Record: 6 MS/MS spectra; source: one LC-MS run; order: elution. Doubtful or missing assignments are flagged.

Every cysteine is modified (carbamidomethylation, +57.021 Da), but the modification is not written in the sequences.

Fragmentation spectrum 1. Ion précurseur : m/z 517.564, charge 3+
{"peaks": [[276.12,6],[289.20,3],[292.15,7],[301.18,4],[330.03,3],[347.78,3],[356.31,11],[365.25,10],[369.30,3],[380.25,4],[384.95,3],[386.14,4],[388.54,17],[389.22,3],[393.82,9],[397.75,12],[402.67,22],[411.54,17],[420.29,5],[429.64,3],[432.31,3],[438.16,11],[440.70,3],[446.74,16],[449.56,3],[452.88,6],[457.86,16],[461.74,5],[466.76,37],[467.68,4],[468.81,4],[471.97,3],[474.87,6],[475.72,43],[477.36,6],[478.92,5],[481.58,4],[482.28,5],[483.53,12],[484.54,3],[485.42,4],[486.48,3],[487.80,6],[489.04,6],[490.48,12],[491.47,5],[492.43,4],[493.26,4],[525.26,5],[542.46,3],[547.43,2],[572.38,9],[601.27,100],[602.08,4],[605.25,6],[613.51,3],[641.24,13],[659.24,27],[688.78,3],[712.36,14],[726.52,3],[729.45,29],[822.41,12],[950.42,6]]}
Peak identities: y2 276.12, y6-18(2+) 356.31, y6(2+) 365.25, b3 386.14, b7-18(2+) 402.67, b7(2+) 411.54, y7(2+) 446.74, b8-18(2+) 466.76, b8(2+) 475.72, y8(2+) 490.48, b5 572.38, y5 601.27, y5+i 602.08, y11(2+) or b6-18 641.24, b6 659.24, y6-17 712.36, y6 729.45, b7 822.41, b8 950.42
Matches:
* NRDEGSYQVDE[Dehydrated]TR (45%)
* NRDEGSYQVD[Dehydrated]ETR (40%)
Same sequence; the site is what is uncertain.

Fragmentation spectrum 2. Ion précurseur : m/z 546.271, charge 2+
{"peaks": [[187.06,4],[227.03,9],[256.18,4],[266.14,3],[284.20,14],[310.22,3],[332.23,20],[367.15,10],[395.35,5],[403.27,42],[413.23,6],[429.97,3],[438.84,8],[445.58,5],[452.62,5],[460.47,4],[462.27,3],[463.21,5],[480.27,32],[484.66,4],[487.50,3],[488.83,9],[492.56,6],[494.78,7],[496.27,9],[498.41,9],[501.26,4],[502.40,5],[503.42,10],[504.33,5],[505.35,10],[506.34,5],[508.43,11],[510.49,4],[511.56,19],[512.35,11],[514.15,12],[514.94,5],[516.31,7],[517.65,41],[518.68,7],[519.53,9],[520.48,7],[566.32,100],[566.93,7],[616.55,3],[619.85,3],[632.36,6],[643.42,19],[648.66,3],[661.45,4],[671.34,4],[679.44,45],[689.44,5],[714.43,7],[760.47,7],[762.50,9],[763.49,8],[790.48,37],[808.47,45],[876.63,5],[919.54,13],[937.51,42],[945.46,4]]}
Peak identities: a3 256.18, b3-18 266.14, b3 284.20, y3 332.23, y4 403.27, b4 413.23, y9(2+) 517.65, y5 566.32, b6-18 671.34, y6 679.44, b6 689.44, b7 760.47, y7 808.47, y8-18 919.54, y8 937.51, b9 945.46
Matches:
* GPET[Formyl]LYAGQK (90%)
Theoretical neutral mass: 1090.5295 Da

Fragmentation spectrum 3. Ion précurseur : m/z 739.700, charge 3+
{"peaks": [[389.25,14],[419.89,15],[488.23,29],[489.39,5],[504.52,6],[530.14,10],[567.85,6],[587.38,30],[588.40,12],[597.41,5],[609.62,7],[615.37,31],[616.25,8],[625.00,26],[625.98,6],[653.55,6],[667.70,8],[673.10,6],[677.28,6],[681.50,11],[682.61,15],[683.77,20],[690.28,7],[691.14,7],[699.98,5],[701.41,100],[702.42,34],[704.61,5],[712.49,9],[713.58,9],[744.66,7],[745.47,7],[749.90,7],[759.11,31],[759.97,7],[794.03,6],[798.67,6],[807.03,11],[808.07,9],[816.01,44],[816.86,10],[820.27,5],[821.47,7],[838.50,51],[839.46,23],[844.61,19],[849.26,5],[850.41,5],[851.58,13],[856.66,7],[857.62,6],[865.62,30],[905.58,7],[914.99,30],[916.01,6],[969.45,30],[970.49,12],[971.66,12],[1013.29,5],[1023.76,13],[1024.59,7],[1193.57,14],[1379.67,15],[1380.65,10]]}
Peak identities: none made
Matches: unassigned

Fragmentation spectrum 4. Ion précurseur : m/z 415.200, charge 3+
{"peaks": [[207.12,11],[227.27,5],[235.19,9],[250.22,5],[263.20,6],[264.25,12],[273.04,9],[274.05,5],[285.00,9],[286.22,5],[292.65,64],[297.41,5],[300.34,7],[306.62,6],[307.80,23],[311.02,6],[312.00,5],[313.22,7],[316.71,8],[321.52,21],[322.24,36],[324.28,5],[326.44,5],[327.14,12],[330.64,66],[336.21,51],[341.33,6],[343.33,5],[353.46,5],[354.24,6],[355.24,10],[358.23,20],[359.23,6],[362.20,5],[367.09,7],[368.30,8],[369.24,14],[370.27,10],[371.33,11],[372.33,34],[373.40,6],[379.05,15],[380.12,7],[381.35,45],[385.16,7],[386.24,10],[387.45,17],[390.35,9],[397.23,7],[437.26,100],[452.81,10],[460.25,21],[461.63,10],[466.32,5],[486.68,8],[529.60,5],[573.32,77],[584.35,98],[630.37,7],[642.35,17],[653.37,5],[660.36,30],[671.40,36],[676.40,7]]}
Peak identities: y4(2+) 292.65, y2 322.24, b6(2+) 330.64, y5(2+) 336.21, b3-18 355.24, y3 437.26, b8-18(2+) 452.81, b4 460.25, b8(2+) 461.63, b5 573.32, y4 584.35, b6-18 642.35, b6 660.36, y5 671.40
Matches:
* [Formyl]-RMGSISFDFR (45%)
* RMGS[Formyl]ISFDFR (35%)
Same sequence; the site is what is uncertain.

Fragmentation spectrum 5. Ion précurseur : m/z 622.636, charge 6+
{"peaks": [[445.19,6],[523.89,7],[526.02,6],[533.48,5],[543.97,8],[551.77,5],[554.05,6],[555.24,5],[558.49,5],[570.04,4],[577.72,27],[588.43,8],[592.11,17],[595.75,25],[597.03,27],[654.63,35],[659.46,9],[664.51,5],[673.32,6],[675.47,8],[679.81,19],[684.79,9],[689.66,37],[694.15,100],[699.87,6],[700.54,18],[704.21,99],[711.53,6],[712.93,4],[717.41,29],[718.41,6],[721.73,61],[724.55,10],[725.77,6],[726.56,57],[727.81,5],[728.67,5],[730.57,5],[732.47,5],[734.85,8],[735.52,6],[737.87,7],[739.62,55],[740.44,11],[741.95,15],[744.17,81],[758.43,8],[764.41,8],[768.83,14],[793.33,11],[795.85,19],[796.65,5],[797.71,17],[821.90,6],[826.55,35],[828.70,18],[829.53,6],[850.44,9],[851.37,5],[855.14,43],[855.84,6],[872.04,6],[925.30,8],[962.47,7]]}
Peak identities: b6 659.46, b7 758.43, b16(2+) or y21(3+) 828.70
Matches:
* LTVDDDVAEGTMVGDHTRLEFHNIETGIMTEKR as its M+1 isotope (55%)

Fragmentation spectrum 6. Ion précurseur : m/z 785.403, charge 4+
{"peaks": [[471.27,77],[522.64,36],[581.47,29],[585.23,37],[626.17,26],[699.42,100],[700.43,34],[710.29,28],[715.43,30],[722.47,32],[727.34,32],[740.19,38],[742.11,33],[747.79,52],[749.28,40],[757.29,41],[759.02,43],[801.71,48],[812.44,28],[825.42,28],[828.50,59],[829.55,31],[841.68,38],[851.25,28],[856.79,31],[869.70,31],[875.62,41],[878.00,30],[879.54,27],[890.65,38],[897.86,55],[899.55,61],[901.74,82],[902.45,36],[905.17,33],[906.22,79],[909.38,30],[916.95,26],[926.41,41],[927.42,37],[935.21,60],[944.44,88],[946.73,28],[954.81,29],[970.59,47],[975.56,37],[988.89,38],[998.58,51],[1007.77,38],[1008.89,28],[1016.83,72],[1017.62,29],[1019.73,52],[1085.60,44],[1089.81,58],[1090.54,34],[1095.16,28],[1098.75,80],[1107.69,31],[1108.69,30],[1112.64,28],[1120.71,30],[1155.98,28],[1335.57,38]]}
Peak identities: y4 471.27, y6 699.42, y6+i 700.43, y7 828.50, y7+i 829.55, b15(2+) 856.79, y8 899.55, b16(2+) 906.22, y17(2+) 935.21, y9 970.59, y18(2+) 1016.83, b18(2+) 1019.73, b10 1107.69, b20(2+) 1120.71, b21(2+) 1155.98
Matches:
* LFQGQLSGLYYDGLK[Formyl]VLNMAAENNPNIK (35%)

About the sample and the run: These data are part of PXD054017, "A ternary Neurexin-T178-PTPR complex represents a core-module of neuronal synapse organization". The study covers Mus musculus and Rattus norvegicus. Conditions of this sample: material: brain membrane fraction; treatment: affinity purification with anti-NRX3; method: Orbitrap Elite, CID top10. The digestion used trypsin. For these spectra the fragmentation method was CID. Fragment masses are of low resolution, good to about 0.5 m/z.